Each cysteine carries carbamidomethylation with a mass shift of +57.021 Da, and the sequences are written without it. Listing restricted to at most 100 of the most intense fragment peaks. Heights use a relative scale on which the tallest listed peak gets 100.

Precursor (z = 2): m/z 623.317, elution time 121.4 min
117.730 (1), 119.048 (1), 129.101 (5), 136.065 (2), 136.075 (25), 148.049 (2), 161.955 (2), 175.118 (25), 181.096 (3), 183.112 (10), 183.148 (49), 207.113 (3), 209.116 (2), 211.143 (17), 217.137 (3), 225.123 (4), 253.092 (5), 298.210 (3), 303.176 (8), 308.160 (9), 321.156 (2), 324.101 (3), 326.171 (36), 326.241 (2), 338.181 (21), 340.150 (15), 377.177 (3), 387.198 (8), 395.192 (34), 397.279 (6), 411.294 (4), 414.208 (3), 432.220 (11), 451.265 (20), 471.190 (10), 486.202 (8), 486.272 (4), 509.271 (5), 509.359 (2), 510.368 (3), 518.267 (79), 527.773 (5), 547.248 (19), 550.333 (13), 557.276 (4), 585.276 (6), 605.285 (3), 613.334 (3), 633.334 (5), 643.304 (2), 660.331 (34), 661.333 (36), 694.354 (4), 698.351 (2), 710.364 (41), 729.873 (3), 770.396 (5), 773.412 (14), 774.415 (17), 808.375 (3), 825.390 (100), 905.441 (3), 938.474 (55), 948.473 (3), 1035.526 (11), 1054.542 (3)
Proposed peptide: (-17.03)-QVPLDCVLYR
Chance of being right: 0.99
Elemental formula: C56H88N14O16S
Monoisotopic mass: 1244.6223 Da
Intensity explained: 62%
Cleavages seen: 8 of 9
Protein match: Melanocyte protein PMEL (PMEL, P40967)
Precursor neutral mass: 1244.619 Da
Order not fixed by the main ion series: Q1-V2
Fragment ions: y1 at 175.12 | y2 at 338.18 | y3 at 451.27 | y4 at 550.33 | y5 at 710.36 | y6 at 825.39 | y7 at 938.47 | y8 at 1035.53 | y8^2 at 518.27 | b3 at 308.16 | y2-17 at 321.16 | a2 at 183.11 | int(PL-28) at 183.15 | int(PL) at 211.14 | int(PLD) at 326.17 | int(PLDC) at 486.20 | int(PLDCVL) at 698.35 | imm. Y at 136.08
Apparently also in the isolation window: YCGKPYTYAYGLGLNHFVPDR, charge 4, m/z 623.55; its peaks: b2 at 324.10 | y3 at 387.20 | y5 at 633.33 | y6 at 770.40 | y9 at 1054.54

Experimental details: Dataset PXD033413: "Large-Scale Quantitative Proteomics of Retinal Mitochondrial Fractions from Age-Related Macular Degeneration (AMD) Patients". The sample was obtained from Homo sapiens. The sample: material: retinal pigment epithelium, organelle-enriched fraction; clinical group: no AMD (Minnesota Grading System stage 1). Cleavage enzyme: trypsin. Acquired on Orbitrap Fusion Lumos.